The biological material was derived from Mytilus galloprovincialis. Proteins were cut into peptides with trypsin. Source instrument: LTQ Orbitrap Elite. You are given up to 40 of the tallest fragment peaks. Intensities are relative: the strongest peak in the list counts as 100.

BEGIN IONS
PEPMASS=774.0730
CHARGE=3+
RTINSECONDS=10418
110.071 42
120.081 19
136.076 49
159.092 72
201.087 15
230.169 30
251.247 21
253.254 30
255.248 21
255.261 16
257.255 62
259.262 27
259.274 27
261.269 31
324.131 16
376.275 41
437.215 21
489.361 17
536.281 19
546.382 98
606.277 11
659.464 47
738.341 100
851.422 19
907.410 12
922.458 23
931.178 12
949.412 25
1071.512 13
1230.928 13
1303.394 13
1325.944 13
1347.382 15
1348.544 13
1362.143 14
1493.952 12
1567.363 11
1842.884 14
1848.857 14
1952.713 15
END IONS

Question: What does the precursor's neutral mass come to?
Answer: The m/z less the proton mass (1.00728), all multiplied by 3, is 2319.197 Da.

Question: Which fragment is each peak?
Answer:
| m/z | ion |
|---|---|
| 376.275 | y1+ |
| 489.361 | y2+ |
| 546.382 | y3+ |
| 659.464 | y4+ |
| 324.131 | b3+ |
| 437.215 | b4+ |
| 536.281 | b5+ |
| 738.341 | b7+ |
| 851.422 | b8+ |
| 922.458 | b9+ |
| 907.410 | b17-H2O++ |
| 201.087 | int. AE |
| 110.071 | imm. H |
| 136.076 | imm. Y |
| 159.092 | imm. W |
| 230.169 | cleaved tag |

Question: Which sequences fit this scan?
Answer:
1. HADLVSDIAESSSYWIGIK(tmt): 99%

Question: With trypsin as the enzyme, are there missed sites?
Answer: The peptide contains none.

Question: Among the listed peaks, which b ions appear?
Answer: b3, b4, b5, b7, b8 and b9.